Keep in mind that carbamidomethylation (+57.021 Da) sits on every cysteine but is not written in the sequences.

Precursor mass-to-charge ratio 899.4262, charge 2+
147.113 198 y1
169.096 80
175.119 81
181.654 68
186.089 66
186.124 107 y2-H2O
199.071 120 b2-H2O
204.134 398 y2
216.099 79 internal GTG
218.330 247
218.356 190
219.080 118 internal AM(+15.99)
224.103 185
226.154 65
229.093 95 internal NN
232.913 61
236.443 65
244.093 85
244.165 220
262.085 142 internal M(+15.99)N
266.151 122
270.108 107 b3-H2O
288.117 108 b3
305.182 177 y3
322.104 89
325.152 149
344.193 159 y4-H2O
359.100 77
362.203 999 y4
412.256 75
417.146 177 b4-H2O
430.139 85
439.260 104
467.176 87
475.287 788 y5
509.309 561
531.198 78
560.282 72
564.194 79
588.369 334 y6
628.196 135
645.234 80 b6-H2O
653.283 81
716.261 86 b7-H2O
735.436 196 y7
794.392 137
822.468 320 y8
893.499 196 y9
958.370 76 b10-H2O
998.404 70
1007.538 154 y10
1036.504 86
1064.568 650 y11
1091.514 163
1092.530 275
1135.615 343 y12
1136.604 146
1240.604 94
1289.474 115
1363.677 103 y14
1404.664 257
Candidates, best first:
#1 ESAM(+15.99)NNAGNASFILGTGK, probability 99%
PTMs: oxidation on M4
Molecular formula: C74H120N22O28S
Monoisotopic mass: 1796.8363 Da
Precursor mass error: +0.9 ppm
Bonds covered: 14 of 17
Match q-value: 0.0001
Neutral mass: 1796.838 Da

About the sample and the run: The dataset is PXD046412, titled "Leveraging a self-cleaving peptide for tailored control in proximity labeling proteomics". Species of origin: Homo sapiens. The study tests a T2A self-cleaving peptide and a non-cleavable mutant as matched controls for TurboID proximity labeling, so that the protein of interest is present in both experimental and control setups. It is applied to find interactors of the glucocorticoid receptor and the SARS-CoV-2 nucleocapsid and NSP7 proteins in doxycycline-inducible human cells. Experimental condition: material: cells; extract: streptavidin pull-down of biotinylated proteins. Protease used: trypsin. Instrument used: Q Exactive HF. Multiply charged fragments may be listed at their singly charged m/z, since the data were charge-deconvoluted.